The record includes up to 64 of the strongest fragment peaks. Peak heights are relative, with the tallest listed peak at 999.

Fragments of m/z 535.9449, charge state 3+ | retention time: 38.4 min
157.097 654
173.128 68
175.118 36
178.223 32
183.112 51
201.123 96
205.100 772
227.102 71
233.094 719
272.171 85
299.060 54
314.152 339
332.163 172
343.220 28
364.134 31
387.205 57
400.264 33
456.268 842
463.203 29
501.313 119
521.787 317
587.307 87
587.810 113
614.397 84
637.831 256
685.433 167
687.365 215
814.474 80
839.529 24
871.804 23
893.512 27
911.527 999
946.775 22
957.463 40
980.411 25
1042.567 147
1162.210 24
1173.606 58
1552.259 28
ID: TMVTMMPEALTKPR [99%]
PTMs: none
Formula: C68H120N18O20S3
Monoisotopic mass: 1604.8088 Da
Mass error: +2.5 ppm
Cleavages seen: 12 of 13
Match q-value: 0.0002
Precursor neutral mass: 1604.813 Da
Marked peaks:
y1	175.118
y2	272.171
y3	400.264
y4	501.313
y5	614.397
y6	685.433
y6²⁺	343.220
y7	814.474
y8	911.527
y8²⁺	456.268
y9	1042.567
y9²⁺	521.787
y10	1173.606
y10²⁺	587.307
y11²⁺	637.831
y12²⁺	687.365
b2	233.094
b3	332.163
y8-H2O	893.512
b3-H2O	314.152
a2	205.100
VT-CO internal	173.128
VT-H2O internal	183.112
VT internal	201.123
PE internal	227.102
TMM internal	364.134
MVTM internal	463.203
y10²⁺ iso1	587.810

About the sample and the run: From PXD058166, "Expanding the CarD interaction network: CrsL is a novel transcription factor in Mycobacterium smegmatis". Sampled organism(s): Mycolicibacterium smegmatis. Sample details: material: cells; genotype: CarD-FLAG; treatment: anhydrotetracycline induction; dose: 1 ng/mL anhydrotetracycline; time: exponential phase (6 h); medium: Middlebrook 7H9 with 0.2% glycerol and 0.05% Tween 80; extract: anti-FLAG immunoprecipitation eluate. Proteins were cut into peptides with trypsin. Spectra from Orbitrap Fusion Lumos, fragmentation method HCD.